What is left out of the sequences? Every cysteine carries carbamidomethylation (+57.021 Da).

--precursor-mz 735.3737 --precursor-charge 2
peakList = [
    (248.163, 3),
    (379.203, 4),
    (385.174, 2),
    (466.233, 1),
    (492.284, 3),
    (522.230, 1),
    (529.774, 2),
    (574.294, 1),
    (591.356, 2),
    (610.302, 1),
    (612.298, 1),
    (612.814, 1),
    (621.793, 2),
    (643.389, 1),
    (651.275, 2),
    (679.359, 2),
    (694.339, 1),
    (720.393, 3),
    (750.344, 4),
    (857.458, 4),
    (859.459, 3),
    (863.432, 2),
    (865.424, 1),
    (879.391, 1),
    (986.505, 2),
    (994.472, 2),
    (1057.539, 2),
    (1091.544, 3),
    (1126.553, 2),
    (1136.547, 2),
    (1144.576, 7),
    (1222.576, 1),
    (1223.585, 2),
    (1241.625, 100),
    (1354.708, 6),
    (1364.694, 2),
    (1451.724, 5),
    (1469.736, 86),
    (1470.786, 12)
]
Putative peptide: DLPSAEHEVLMTK [0.99]
Modified residues: none
Molecular formula: C63H104N16O22S
Monoisotopic mass: 1468.7232 Da
Mass error: +6.6 ppm
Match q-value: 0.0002
Peak labels: 248.163 (y2), 379.203 (y3), 385.174 (internal PSAE), 466.233 (b5-18), 492.284 (y4), 522.230 (internal PSAEH), 591.356 (y5), 651.275 (internal PSAEHE), 720.393 (y6), 750.344 (b7), 857.458 (y7), 879.391 (b8), 986.505 (y8), 1057.539 (y9), 1091.544 (b10), 1126.553 (y10-18), 1144.576 (y10), 1222.576 (b11), 1241.625 (y11), 1354.708 (y12), 1469.736 (precursor)

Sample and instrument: Peptides were produced with trypsin as the protease. The data come from timsTOF Pro.